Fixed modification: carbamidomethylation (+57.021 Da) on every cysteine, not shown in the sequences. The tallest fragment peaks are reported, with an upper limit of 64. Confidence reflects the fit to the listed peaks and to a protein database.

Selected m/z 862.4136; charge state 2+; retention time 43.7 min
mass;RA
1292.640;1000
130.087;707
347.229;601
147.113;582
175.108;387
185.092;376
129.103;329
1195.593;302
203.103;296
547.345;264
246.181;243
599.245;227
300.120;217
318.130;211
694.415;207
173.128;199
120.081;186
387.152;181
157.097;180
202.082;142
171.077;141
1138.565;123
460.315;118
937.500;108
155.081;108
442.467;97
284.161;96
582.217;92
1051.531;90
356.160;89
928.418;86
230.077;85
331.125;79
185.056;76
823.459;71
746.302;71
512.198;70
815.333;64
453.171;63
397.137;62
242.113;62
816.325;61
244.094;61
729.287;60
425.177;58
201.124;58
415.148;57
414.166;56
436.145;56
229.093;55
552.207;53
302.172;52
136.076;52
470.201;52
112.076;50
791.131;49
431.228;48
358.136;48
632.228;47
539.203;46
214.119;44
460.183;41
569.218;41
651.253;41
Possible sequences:
* TTDNPGSNNEFSITVK | 99%
Modified residues: none
Elemental formula: C72H114N20O29
Monoisotopic mass: 1722.8061 Da
Bond coverage: 13 of 15
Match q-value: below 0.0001
Observed mass: 1722.813 Da
Order not fixed by the main ion series: S7-N8
Fragment ions: 1292.640 y12 | 130.087 y1-NH3 | 347.229 y3 | 147.113 y1 | 175.108 a2 | 185.092 b2-H2O | 129.103 y1-H2O | 1195.593 y11 | 203.103 b2 | 547.345 y5 | 246.181 y2 | 599.245 internal PGSNNE | 300.120 b3-H2O | 318.130 b3 | 694.415 y6 | 173.128 internal SI-CO | 120.081 immonium F | 202.082 internal SN | 1138.565 y10 | 460.315 y4 | 937.500 y8 | 155.081 internal PG | 284.161 internal SIT-H2O | 356.160 internal NPGS | 230.077 internal DN | 331.125 internal TDN | 823.459 y7 | 512.198 b5-NH3 | 242.113 internal PGS | 244.094 internal NE | 201.124 internal SI | 415.148 b4-NH3 | 414.166 b4-H2O | 229.093 internal NN | 302.172 internal SIT | 470.201 internal PGSNN | 358.136 internal NNE | 569.218 b6-NH3

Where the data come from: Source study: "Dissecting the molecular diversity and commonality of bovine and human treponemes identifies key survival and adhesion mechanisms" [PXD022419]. Conditions of this sample: material: cell pellet. Digestion: trypsin. Mass spectrometer: Q Exactive.